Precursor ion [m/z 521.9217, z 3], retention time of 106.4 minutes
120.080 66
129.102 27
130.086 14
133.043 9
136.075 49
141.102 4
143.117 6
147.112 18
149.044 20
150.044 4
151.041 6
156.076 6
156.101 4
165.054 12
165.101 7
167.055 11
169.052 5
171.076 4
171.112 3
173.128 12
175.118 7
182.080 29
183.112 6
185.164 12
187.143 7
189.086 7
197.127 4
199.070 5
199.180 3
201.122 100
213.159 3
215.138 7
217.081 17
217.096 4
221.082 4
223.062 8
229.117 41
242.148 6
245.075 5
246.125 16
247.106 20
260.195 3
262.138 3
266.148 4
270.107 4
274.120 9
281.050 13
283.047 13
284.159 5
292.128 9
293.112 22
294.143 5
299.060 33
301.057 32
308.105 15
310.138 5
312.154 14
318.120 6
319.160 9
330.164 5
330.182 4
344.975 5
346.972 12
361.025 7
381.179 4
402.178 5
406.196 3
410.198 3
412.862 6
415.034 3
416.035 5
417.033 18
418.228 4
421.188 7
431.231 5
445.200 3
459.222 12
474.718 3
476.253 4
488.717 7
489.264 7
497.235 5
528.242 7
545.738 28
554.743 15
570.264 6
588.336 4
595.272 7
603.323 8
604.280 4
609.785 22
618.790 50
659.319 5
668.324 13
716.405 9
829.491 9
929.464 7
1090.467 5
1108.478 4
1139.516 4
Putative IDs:
1. DIVPGDIVEVAVGDK with a calcium ion in place of two protons (+37.947 Da) (unlocalised) - 0.90
Peak identities:
- y1 +K, 147.112
- y2 +D, 262.138
- y3 +G, 319.160
- y4 +V, 418.228
- y5 +A, 489.264
- y6 +V, 588.336
- y11, 1139.516
- y11^2, 570.264
- y12^2 +P, 618.790
- y12^3, 412.862
- y13^2 +V, 668.324
- b2 +DI, 229.117
- y1-H2O, 129.102
- y1-NH3, 130.086
- y12-H2O^2, 609.785
- y13-H2O^2, 659.319
- a2, 201.122

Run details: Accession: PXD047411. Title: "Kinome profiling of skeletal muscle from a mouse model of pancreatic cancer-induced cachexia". organism=Mus musculus. Experimental condition: strain: C57BL/6J; material: quadriceps muscle; extract: multiplexed kinase inhibitor bead enrichment. Proteolysis was carried out with trypsin. Which instrument and fragmentation? Q Exactive HF and HCD.